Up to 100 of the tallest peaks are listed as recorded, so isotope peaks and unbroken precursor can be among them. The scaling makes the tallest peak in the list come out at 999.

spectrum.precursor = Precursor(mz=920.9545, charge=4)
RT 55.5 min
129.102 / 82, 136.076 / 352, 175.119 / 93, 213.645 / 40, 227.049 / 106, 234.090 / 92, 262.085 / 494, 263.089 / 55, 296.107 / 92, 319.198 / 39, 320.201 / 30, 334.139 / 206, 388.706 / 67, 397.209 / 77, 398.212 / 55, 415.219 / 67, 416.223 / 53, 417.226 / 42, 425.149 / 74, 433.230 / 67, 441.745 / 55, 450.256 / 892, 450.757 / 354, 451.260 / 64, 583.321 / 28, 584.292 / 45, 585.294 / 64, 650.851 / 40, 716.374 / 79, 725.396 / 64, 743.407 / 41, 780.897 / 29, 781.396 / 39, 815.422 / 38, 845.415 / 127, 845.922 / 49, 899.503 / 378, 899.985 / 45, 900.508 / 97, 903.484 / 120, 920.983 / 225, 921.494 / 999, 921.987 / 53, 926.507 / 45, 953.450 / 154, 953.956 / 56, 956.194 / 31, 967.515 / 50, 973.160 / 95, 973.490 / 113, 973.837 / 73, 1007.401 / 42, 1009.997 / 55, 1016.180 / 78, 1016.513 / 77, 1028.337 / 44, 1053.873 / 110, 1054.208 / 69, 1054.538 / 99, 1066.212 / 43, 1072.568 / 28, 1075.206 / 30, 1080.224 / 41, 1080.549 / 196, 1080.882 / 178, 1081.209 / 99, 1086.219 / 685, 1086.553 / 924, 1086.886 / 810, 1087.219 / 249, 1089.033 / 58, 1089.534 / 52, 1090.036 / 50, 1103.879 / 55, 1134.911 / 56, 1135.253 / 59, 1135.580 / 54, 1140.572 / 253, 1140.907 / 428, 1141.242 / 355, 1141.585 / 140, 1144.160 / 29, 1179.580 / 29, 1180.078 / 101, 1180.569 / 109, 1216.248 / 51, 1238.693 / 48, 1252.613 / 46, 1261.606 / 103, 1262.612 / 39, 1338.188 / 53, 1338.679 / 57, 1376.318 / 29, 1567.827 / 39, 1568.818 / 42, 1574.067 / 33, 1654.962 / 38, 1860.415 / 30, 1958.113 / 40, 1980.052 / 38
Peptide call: TC(cam)YPLESRPSLSLGTITDEEMKTGDPQETLRR
Certainty: 0.90
Monoisotopic mass: 3679.7822 Da
Precursor mass error: +1.8 ppm
Matched intensity: 65%
Bonds covered: 15 of 31
Protein's organism: Homo sapiens
Observed mass: 3679.789 Da
Order taken from the database: T1-C2, S7-L13, T17-D18, K22-D25, P26-R31
Marked peaks:
136.076 immonium Y
175.119 y(1)
234.090 a(2)
262.085 b(2)
263.089 b(2) isotope
425.149 b(3)
441.745 y(7)-NH3²⁺
450.256 y(7)²⁺
450.757 y(7)²⁺ isotope
451.260 y(7)²⁺ 2nd isotope
583.321 int PLESR
650.851 y(11)²⁺
716.374 y(12)²⁺
725.396 int PQETLR
780.897 y(13)²⁺
781.396 b(14)²⁺
845.415 y(14)²⁺
845.922 y(14)²⁺ isotope
899.503 y(7)
900.508 y(7) isotope
953.450 y(16)²⁺
953.956 y(16)²⁺ isotope
973.160 y(26)³⁺
973.490 y(26)³⁺ isotope
1009.997 y(17)²⁺
1016.180 y(27)³⁺
1016.513 y(27)³⁺ isotope
1053.873 y(28)³⁺
1054.208 y(28)³⁺ isotope
1054.538 y(28)³⁺ 2nd isotope
1086.219 y(29)³⁺
1086.553 y(29)³⁺ isotope
1086.886 y(29)³⁺ 2nd isotope
1087.219 y(29)³⁺ 3rd isotope
1089.033 y(19)²⁺
1089.534 y(19)²⁺ isotope
1090.036 y(19)²⁺ 2nd isotope
1140.572 y(30)³⁺
1140.907 y(30)³⁺ isotope
1141.242 y(30)³⁺ 2nd isotope
1141.585 y(30)³⁺ 3rd isotope
1180.078 y(21)-H2O²⁺

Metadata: Sample species: Homo sapiens. The digest was prepared with trypsin. Precursor fragmentation: HCD.